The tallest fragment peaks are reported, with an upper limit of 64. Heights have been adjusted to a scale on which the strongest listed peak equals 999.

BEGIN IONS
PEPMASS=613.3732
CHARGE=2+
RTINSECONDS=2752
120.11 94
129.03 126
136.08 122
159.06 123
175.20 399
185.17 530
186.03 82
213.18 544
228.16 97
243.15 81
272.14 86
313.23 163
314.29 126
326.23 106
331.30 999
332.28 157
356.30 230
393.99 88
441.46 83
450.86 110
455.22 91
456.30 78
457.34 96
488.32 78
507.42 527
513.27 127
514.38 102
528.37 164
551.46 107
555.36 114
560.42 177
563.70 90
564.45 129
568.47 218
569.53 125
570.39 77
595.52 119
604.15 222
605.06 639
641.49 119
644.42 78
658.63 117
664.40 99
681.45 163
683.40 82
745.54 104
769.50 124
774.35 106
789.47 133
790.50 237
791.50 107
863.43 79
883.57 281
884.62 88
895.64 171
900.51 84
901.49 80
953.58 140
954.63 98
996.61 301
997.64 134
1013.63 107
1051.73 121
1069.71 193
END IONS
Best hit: VIINQIVDRR - 99%
Mods: none; Chemical formula: C53H96N18O15; Monoisotopic mass: 1224.7303 Da; Precursor mass error: +1.3 ppm; Explained intensity: 52%; Neutral mass: 1224.732 Da; Stretches of unproven order: V1-I2, V7-D8
Fragment annotation: y1 (175.20), a2 (185.17), b2 (213.18), y2-H2O (313.23), b3 (326.23), y2 (331.30), y6++ (393.99), y7++ (450.86), y8++ (507.42), y4-NH3 (528.37), b5-NH3 (551.46), b5 (568.47), y5-NH3 (641.49), b6-NH3 (664.40), b6 (681.45), y6-NH3 (769.50), y7-NH3 (883.57), y7-NH3 M+1 (884.62), b8 (895.64), y7 (900.51), y8-NH3 (996.61), y8-NH3 M+1 (997.64), y8 (1013.63), b9 (1051.73)

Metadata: Digested with trypsin. Setup: Orbitrap Fusion, HCD. Fragment m/z values are accurate only to about 0.5.